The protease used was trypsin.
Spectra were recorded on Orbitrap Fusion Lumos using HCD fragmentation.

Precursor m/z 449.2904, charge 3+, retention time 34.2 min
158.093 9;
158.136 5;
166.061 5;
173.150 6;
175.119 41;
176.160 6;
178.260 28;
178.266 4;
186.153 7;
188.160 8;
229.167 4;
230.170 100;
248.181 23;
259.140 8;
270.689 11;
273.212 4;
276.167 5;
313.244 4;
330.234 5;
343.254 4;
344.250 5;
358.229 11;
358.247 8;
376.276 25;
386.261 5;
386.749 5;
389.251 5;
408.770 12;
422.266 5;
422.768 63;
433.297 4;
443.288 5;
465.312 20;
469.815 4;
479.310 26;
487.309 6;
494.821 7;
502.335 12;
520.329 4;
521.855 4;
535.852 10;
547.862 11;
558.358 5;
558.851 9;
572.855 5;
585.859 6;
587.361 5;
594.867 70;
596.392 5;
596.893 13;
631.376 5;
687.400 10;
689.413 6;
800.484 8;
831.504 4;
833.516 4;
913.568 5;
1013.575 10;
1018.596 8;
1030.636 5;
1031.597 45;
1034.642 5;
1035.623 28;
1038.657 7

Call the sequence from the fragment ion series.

In neutral form, the 3+ precursor at m/z 449.2904 has a mass of 1344.849 Da.

Start at 19.018 (water plus a proton) and follow the y series from the C-terminus:
y1 175.119: +156.101 = R
y2 276.167: +101.048 = T
y3 389.251: +113.084 = L/I
y4 502.335: +113.084 = L/I
y5 631.376: +129.041 = E
Whole peptide (MH+) minus the last y ion: 714.48 = possibly K(+229.16) + Q, after taking off the terminal +229.16

So far the sequence reads <714.48>ELLTR, with masses in place of the unread parts. Mass does not tell L from I, so L stands for either.

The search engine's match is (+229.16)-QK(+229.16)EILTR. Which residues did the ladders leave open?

714.48: (+229.16)-QK(+229.16), 714.479 by calculation
Peptide mass: 1344.849 Da (calculated).

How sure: 0.99
What each peak is:
mz,ion
158.093,y1-17
175.119,y1
230.170,tag ion
259.140,y2-17
276.167,y2
330.234,a1
358.229,b1
358.247,b2^2
389.251,y3
422.768,b3^2
443.288,precursor-18^3
479.310,b4^2
494.821,y6^2
502.335,y4
535.852,b5^2
631.376,y5